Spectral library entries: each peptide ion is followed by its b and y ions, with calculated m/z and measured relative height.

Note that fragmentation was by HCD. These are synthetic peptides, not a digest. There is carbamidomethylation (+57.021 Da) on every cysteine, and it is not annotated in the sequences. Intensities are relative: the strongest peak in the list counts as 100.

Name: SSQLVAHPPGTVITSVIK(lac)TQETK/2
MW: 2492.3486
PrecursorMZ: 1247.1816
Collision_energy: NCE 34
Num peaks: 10
248.160 26 y(2)
303.130 40 b(3)
416.214 50 b(4)
515.282 42 b(5)
606.309 58 y(5)
723.378 57 b(7)
806.425 42 y(6)
885.996 44 y(16)(2+)
1673.932 33 y(15)
1770.985 100 y(16)

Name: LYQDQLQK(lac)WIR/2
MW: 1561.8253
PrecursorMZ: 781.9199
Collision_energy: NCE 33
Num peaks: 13
175.119 53 y(1)
277.155 26 b(2)
288.203 35 y(2)
405.213 10 b(3)
474.282 52 y(3)
520.240 8 b(4)
648.299 5 b(5)
674.398 47 y(4)
802.457 80 y(5)
915.541 66 y(6)
1043.600 46 y(7)
1158.627 100 y(8)
1286.685 82 y(9)

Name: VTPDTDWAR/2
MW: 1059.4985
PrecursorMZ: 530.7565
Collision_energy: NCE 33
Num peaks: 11
175.119 10 y(1)
201.123 23 b(2)
246.156 3 y(2)
430.698 87 y(7)(2+)
432.235 26 y(3)
481.222 6 y(8)(2+)
547.262 10 y(4)
648.310 59 y(5)
763.337 57 y(6)
860.390 100 y(7)
961.437 2 y(8)

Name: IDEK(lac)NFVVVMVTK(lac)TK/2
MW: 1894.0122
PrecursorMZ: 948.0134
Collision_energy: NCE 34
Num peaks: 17
147.113 38 y(1)
229.118 36 b(2)
248.160 18 y(2)
358.161 15 b(3)
448.277 27 y(3)
549.324 62 y(4)
558.277 15 b(4)
648.393 39 y(5)
672.320 10 b(5)
779.433 50 y(6)
819.388 11 b(6)
878.502 51 y(7)
977.570 100 y(8)
1076.638 56 y(9)
1223.707 22 y(10)
1247.634 16 b(10)
1337.750 30 y(11)

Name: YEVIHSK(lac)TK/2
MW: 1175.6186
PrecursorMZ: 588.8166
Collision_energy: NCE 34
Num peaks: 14
147.113 28 y(1)
248.160 15 y(2)
293.113 100 b(2)
336.687 21 y(5)(2+)
392.182 33 b(3)
393.229 11 y(6)(2+)
442.764 17 y(7)(2+)
448.277 14 y(3)
507.285 11 y(8)(2+)
535.309 41 y(4)
672.367 63 y(5)
785.452 43 y(6)
884.520 38 y(7)
1013.563 13 y(8)

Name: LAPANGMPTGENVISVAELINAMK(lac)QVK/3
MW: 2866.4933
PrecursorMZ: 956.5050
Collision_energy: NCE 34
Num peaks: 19
147.113 45 y(1)
185.128 18 b(2)
246.181 14 y(2)
282.181 14 b(3)
374.240 23 y(3)
524.283 13 b(6)
574.356 61 y(4)
655.323 57 b(7)
705.396 65 y(5)
776.433 46 y(6)
890.476 100 y(7)
1003.560 81 y(8)
1039.488 18 b(11)
1116.645 34 y(9)
1153.531 39 b(12)
1245.687 43 y(10)
1252.599 40 b(13)
1316.724 42 y(11)
1502.825 24 y(13)

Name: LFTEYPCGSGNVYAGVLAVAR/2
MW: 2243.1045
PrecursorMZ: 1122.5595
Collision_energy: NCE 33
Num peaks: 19
175.119 14 y(1)
246.156 10 y(2)
261.160 21 b(2)
362.207 10 b(3)
416.262 12 y(4)
491.250 4 b(4)
529.346 9 y(5)
685.436 20 y(7)
756.473 18 y(8)
795.906 22 y(16)(2+)
919.536 32 y(9)
1018.604 10 y(10)
1132.647 8 y(11)
1189.669 19 y(12)
1276.701 12 y(13)
1333.722 26 y(14)
1493.753 11 y(15)
1590.806 100 y(16)
1753.869 7 y(17)

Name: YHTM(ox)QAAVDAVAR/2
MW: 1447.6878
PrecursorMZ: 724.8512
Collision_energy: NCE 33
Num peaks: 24
175.119 9 y(1)
246.156 3 y(2)
301.130 100 b(2)
345.224 2 y(3)
402.177 16 b(3)
416.262 27 y(4)
517.224 1 b(9)(2+)
524.266 1 y(10)(2+)
531.289 6 y(5)
549.213 2 b(4)
574.790 1 y(11)(2+)
630.357 6 y(6)
643.320 18 y(12)(2+)
677.271 2 b(5)
701.394 15 y(7)
748.308 3 b(6)
772.431 19 y(8)
819.345 2 b(7)
900.490 18 y(9)
918.414 1 b(8)
1033.441 1 b(9)
1047.525 14 y(10)
1104.478 1 b(10)
1148.573 31 y(11)

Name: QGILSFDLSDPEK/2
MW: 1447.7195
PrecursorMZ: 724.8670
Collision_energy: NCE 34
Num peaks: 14
147.113 18 y(1)
186.087 33 b(2)
276.155 10 y(2)
299.171 53 b(3)
373.208 100 y(3)
488.235 13 y(4)
575.267 19 y(5)
688.351 18 y(6)
803.378 24 y(7)
950.447 25 y(8)
1037.479 56 y(9)
1150.563 36 y(10)
1263.647 6 y(11)
1320.668 5 y(12)

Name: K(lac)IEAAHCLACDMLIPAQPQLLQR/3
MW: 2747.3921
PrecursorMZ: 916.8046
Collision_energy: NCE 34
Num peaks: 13
175.119 25 y(1)
303.178 4 y(2)
314.207 12 b(2)
416.262 5 y(3)
443.250 3 b(3)
525.806 10 y(9)(2+)
722.383 4 b(6)
754.457 31 y(6)
882.516 17 y(7)
953.553 7 y(8)
1050.605 100 y(9)
1163.690 9 y(10)
1276.774 4 y(11)